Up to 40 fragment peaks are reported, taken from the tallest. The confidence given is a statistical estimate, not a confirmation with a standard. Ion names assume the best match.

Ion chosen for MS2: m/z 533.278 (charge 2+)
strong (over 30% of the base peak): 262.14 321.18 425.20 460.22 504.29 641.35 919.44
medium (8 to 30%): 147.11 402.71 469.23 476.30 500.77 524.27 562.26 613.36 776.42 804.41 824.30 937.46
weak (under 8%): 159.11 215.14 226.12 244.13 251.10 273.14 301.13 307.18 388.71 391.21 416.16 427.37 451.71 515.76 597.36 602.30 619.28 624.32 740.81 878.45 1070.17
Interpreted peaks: 147.11 (y1), 262.14 (y2), 425.20 (y3), 562.26 (y4), 391.21 (b3), 504.29 (b4), 641.35 (b5), 321.18 (b5^2), 804.41 (b6), 402.71 (b6^2), 919.44 (b7), 460.22 (b7^2), 244.13 (y2-18), 624.32 (b5-17), 451.71 (b7-17^2), 476.30 (a4), 613.36 (a5), 776.42 (a6), 524.27 (precursor-18^2), 273.14 (int(HY-28)), 301.13 (int(HY)), 416.16 (int(HYD))
Candidate sequences:
#1 RYAIHYDK (99%)
Mods: none | Chemical formula: C49H72N14O13 | Matched intensity: 83% | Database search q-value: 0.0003 | Precursor neutral mass: 1064.541 Da | Residues the ladder does not order: R1-A3

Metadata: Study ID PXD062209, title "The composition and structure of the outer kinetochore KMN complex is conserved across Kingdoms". Source species: Arabidopsis thaliana. Recorded for this sample: material: cell suspension culture; extract: GSrhino affinity purification, on-bead digest. Enzyme used for proteolysis: trypsin. What were the spectra measured on? Q Exactive.